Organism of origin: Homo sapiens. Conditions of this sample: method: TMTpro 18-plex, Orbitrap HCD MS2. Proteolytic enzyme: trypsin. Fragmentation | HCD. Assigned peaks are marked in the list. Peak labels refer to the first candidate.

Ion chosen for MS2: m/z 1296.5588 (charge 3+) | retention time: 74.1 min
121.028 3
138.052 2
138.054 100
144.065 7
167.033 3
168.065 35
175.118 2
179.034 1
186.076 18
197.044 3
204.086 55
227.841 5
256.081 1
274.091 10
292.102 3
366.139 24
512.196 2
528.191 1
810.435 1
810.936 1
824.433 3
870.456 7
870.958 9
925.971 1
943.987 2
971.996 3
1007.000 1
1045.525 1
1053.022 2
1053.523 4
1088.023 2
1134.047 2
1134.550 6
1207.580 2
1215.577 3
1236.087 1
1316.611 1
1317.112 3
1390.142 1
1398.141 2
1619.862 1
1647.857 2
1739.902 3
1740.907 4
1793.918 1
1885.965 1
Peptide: not identified
Precursor neutral mass: 3886.655 Da